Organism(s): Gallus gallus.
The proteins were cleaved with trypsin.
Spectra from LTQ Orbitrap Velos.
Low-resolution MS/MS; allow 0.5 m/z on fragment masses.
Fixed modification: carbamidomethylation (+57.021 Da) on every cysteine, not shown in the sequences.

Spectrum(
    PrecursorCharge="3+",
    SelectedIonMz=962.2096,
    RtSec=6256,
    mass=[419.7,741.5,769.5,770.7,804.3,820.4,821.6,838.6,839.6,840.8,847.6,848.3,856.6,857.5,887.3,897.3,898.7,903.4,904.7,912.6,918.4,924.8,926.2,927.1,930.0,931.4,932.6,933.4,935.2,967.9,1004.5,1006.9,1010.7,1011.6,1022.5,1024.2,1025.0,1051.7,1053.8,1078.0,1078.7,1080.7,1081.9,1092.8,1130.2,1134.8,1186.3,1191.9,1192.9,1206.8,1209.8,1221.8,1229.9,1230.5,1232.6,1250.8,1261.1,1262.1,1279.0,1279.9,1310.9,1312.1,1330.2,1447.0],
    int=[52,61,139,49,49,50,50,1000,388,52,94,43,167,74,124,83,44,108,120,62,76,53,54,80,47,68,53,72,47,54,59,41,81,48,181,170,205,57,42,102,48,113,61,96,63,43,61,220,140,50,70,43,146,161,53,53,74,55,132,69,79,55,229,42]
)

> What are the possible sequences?
LLSISNTLHLVSPAKTEEIPPLIENR [0.99]

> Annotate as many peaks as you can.
741.5 y6 | 804.3 y14^2 | 821.6 y7-NH3 | 838.6 y7 | 839.6 y7 isotope | 847.6 y15^2 | 897.3 y16^2 | 903.4 b17^2 | 1022.5 y18^2 | 1024.2 b19^2 | 1080.7 y9 | 1081.9 y9 isotope | 1092.8 b10 | 1186.3 y21^2 | 1191.9 b11 | 1192.9 b11 isotope | 1209.8 y10 | 1229.9 y22^2 | 1250.8 a12 | 1279.0 b12 | 1279.9 b12 isotope | 1310.9 y11 | 1330.2 y24^2 | 1447.0 b14

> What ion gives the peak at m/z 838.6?
m/z 838.6 represents y7, namely the last 7 residues (PPLIENR), charge 1+.

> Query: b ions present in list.
b10, b11, b12, b14, b17 and b19.

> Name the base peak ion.
Ion: y7. m/z: 838.6. Corresponds to the last 7 residues (PPLIENR), charge 1+.

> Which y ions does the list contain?
y6, y7, y9, y10, y11, y14, y15, y16, y18, y21, y22 and y24.